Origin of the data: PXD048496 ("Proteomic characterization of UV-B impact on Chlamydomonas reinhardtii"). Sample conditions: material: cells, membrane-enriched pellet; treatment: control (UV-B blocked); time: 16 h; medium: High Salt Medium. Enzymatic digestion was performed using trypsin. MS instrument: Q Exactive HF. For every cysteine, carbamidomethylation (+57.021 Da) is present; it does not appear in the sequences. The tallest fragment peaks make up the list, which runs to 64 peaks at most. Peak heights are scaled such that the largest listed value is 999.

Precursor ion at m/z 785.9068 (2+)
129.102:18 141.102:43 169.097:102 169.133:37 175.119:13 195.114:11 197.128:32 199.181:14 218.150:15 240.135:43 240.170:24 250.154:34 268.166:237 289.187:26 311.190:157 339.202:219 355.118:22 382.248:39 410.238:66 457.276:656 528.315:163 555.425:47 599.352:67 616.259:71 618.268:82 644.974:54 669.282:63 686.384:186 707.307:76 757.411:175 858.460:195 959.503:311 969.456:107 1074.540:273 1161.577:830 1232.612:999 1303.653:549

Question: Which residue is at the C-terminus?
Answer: K, lysine.

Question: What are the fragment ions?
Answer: y2 +AK = 218.150, y3 +A = 289.187, y5 +PA = 457.276, y6 +A = 528.315, y7 +A = 599.352, y8 +S = 686.384, y9 +A = 757.411, y10 +T = 858.460, y11 +T = 959.503, y12 +D = 1074.540, y13 +S = 1161.577, y14 +A = 1232.612, y15 +A = 1303.653, b2 +AP = 169.097, b3 +V = 268.166, b4 +A = 339.202, b5 +A = 410.238, y1-H2O = 129.102, b3-H2O = 250.154, a2 = 141.102, a3 = 240.170, a5 = 382.248, internal PV-CO = 169.133, internal PV = 197.128, internal AAP = 240.135

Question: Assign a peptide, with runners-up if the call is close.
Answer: {"APVAASDTTASAAPAAAK": 0.99}

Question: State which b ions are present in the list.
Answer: b2, b3, b4 and b5.